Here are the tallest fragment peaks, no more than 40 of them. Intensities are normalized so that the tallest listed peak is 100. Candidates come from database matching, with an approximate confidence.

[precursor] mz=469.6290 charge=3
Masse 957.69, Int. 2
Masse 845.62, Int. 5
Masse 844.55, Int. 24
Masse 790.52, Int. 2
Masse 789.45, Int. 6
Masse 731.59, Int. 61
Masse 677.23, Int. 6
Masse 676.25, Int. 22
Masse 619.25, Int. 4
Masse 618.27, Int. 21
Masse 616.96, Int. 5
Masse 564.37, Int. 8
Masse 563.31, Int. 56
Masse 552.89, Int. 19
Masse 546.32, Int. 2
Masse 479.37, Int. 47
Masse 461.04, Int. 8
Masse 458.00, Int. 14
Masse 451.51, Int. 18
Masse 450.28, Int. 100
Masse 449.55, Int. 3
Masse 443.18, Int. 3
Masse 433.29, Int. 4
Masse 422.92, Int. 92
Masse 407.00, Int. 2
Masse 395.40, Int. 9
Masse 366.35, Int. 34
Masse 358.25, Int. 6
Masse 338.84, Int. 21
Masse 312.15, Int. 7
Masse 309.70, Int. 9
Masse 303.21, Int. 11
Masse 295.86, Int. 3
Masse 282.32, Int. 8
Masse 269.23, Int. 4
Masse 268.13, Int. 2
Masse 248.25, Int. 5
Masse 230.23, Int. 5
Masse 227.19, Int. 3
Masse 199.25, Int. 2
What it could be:
1. [+229.1629]-QIFILLFQR 99%
Mods: a TMT 6/10/11-plex tag on the N-terminus; Calculated mass: 1405.8648 Da; Precursor mass error: +0.2 ppm; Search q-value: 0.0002; Source protein: Exportin-2 (CSE1L, P55060); Residues: 769-777
Identified fragments: 282.32 is y4++, 303.21 is y2, 309.70 is b3++, 338.84 is y5++, 358.25 is b1, 366.35 is b4++, 395.40 is y6++, 422.92 is b5++, 433.29 is y3-NH3, 450.28 is y3, 479.37 is b6++, 552.89 is b7++, 563.31 is y4, 564.37 is y4 13C, 616.96 is b8++, 618.27 is b3, 619.25 is b3 13C, 731.59 is b4, 789.45 is y6, 790.52 is y6 13C, 844.55 is b5, 845.62 is b5 13C, 957.69 is b6

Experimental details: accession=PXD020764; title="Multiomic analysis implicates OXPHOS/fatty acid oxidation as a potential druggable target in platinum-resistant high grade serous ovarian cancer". Source species: Homo sapiens. Paired high grade serous ovarian cancer cell lines taken from three patients before and after acquiring platinum resistance were treated with carboplatin (8 and 24 hours) or vehicle, in biological triplicate, and profiled by multiomics to find pathways linked to resistance. These runs are the acetylome of the cell lines, multiplexed as six TMT-10plex groups, each with a pooled bridge channel. Digest: trypsin. Spectra were acquired by CID fragmentation; the instrument was Orbitrap Fusion. Fragment tolerance: 0.5 m/z.